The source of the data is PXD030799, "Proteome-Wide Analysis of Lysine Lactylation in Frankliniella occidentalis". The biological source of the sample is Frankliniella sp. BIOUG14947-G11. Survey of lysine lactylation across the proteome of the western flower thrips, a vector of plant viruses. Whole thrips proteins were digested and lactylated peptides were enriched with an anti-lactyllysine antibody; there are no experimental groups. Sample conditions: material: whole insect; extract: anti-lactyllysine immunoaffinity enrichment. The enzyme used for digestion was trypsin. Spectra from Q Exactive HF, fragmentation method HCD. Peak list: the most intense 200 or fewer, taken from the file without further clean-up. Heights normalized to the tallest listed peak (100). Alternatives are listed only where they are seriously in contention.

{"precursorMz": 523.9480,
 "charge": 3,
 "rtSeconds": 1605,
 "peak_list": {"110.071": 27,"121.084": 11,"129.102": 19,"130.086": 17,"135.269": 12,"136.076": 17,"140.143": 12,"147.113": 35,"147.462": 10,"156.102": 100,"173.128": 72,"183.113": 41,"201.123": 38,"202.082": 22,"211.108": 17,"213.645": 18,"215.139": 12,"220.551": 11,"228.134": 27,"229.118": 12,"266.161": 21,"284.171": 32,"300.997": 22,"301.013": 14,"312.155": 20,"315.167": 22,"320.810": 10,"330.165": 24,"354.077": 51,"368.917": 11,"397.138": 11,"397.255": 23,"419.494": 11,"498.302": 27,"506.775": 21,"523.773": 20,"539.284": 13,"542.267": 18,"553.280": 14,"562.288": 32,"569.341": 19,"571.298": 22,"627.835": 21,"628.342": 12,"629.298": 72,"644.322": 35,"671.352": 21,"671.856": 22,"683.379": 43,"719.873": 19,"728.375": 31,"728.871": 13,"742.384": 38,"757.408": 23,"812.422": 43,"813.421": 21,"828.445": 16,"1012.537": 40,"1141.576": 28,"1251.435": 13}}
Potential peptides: unidentified